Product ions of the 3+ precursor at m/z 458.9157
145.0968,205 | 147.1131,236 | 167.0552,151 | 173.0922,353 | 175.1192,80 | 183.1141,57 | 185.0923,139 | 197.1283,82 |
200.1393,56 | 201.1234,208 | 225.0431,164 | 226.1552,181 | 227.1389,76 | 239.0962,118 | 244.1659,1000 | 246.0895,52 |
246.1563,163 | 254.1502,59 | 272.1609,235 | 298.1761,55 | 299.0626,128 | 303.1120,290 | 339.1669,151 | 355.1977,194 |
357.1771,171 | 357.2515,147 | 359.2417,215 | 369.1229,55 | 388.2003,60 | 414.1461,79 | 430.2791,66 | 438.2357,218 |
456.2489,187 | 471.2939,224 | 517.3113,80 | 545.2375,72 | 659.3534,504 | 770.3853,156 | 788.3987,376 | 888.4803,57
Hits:
1. TAVTTLEGMNLPK (0.99)
Theoretical neutral mass: 1373.7225 Da
Error: +2.0 ppm
Intensity explained: 67%
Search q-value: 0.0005
Protein match: diguanylate cyclase (B9G79_00860, A0A1Z3N416)
Residues: 285-297
Organism: Bdellovibrio bacteriovorus
Fragment ions:
m/z 145.0968: a2
m/z 147.1131: y1
m/z 173.0922: b2
m/z 183.1141: internal-VT-H2O
m/z 201.1234: internal-VT
m/z 226.1552: y2-H2O
m/z 227.1389: y2-NH3
m/z 244.1659: y2
m/z 246.0895: internal-MN
m/z 254.1502: b3-H2O
m/z 272.1609: b3
m/z 303.1120: internal-GMN
m/z 355.1977: b4-H2O
m/z 357.2515: y3
m/z 456.2489: b5-H2O
m/z 471.2939: y4
m/z 659.3534: y6
m/z 770.3853: y7-H2O
m/z 788.3987: y7

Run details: Experimental condition: organism: Bdellovibrio bacteriovorus; material: cells; extract: whole cell extract; method: Q Exactive, HCD, 120 min gradient. The protease here was trypsin. Precursor fragmentation: HCD.